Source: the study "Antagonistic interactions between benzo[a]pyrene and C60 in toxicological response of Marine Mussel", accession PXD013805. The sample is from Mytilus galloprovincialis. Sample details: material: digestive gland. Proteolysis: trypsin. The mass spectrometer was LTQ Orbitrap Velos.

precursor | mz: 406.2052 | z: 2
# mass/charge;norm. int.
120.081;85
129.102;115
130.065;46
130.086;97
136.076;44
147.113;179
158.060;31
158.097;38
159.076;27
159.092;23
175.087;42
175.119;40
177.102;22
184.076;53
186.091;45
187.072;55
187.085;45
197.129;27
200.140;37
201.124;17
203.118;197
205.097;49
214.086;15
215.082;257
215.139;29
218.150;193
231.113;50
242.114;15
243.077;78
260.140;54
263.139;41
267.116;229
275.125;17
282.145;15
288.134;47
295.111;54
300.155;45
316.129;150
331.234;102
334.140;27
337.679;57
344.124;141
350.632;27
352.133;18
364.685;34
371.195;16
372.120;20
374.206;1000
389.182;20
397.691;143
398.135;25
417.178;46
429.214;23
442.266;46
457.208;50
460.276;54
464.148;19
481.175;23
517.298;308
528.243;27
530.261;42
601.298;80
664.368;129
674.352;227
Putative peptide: M[+15.9949]FGELAK
Match confidence: 0.99
Modifications: oxidation on M1 | Formula: C36H58N8O11S | Calculated monoisotopic mass: 810.3946 Da | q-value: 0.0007
Peak assignments: precursor-CH4SO++ at 374.21, y5 at 517.30, a2 at 267.12, y2 at 218.15, y1 at 147.11, int(FGE-H2O) at 316.13, precursor-NH3++ at 397.69, y6 at 664.37, y1-H2O at 129.10, y3 at 331.23, y1-NH3 at 130.09, immonium F at 120.08, b6-CH4SO at 601.30, y4 at 460.28, b2 at 295.11, b2-CH4SO at 231.11, b3-CH4SO at 288.13, b4-CH4SO at 417.18, y4-H2O at 442.27, int(GEL) at 300.16, b5-CH4SO at 530.26, y2-H2O at 200.14, int(FGE) at 334.14, b4 at 481.18, b3 at 352.13, y2-NH3 at 201.12, int(GELA) at 371.20, int(GEL-H2O) at 282.15